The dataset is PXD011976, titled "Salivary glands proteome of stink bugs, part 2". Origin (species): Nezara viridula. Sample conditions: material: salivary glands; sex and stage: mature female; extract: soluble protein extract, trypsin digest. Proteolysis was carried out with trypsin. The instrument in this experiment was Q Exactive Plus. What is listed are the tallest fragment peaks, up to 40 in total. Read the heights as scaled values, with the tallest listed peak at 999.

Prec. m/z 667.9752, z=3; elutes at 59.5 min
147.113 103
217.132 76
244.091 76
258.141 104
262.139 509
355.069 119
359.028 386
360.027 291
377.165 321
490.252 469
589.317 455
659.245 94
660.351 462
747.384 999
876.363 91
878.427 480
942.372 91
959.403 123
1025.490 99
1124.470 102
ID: VGDVNEFDTFMSAVIDDK (confidence 99%)
Modifications: none | Molecular formula: C87H132N20O32S | Precursor error: +0.0 ppm | Backbone bonds with an ion: 10 of 17 | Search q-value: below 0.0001 | Stretches of unproven order: V1-D8
Matched peaks:
147.113 103 y1
217.132 76 unknown
244.091 76 internal-NE
258.141 104 unknown
262.139 509 y2
355.069 119 unknown
359.028 386 unknown
360.027 291 unknown
377.165 321 y3
490.252 469 y4
589.317 455 y5
659.245 94 unknown
660.351 462 y6
747.384 999 y7
876.363 91 b8
878.427 480 y8
942.372 91 unknown
959.403 123 b9-H2O
1025.490 99 y9
1124.470 102 b10